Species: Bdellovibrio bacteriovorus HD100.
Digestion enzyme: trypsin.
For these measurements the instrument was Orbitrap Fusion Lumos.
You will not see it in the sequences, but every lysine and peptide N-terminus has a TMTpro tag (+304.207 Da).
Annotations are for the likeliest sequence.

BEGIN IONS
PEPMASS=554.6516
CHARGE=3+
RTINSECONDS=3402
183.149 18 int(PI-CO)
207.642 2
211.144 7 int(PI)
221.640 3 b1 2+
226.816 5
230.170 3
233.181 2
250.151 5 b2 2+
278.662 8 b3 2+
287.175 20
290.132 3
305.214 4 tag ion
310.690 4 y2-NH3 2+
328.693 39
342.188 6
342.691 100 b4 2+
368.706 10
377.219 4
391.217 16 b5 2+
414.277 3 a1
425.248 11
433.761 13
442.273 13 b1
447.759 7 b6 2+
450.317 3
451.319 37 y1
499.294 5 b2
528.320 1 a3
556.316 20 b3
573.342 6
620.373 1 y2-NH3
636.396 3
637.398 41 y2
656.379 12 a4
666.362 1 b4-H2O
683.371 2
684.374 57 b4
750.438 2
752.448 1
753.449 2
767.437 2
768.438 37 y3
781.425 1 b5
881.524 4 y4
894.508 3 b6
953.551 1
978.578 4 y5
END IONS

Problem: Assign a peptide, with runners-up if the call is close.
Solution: HGGQPIMWK (99%)

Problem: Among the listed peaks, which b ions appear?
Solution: b1, b2, b3, b4, b5 and b6.

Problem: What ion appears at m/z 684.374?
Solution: At m/z 684.374 the ion is b4, which denotes the first 4 residues (HGGQ), charge 1+.

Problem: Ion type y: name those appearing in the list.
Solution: y1, y2, y3, y4 and y5.